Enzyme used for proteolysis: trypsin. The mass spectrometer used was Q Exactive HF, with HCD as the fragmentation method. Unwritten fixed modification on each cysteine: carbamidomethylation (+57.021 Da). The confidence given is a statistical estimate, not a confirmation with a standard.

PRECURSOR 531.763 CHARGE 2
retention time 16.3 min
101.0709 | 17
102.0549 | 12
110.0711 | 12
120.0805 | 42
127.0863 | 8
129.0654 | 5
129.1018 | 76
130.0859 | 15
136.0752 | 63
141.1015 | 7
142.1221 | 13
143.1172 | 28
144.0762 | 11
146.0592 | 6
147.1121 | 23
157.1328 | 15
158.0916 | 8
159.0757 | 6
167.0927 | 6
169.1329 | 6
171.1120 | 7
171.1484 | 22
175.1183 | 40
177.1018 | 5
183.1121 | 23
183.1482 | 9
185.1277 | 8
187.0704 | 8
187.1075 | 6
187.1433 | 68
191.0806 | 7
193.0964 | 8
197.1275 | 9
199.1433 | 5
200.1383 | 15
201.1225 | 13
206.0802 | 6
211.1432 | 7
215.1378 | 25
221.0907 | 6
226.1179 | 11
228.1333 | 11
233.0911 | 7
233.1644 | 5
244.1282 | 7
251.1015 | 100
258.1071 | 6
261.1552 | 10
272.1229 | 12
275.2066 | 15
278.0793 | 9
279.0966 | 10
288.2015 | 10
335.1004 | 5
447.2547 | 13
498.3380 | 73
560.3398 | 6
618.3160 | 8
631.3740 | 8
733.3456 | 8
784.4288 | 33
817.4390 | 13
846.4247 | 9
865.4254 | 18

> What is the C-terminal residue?
That is arginine (R).

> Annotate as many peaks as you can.
136.08 → imm. Y
158.09 → y1-17
175.12 → y1
251.10 → a2
279.10 → b2
288.20 → y2
498.34 → y4
784.43 → y7

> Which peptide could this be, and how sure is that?
DYGNDPLLR [highly likely]

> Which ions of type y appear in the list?
y1, y2, y4 and y7.

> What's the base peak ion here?
The peak at m/z 251.1015 belongs to a2, i.e. the first 2 residues (DY), charge 1+, minus CO.

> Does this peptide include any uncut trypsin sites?
None.

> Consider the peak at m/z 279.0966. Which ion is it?
Identity of m/z 279.0966: b2 - the first 2 residues (DY), charge 1+.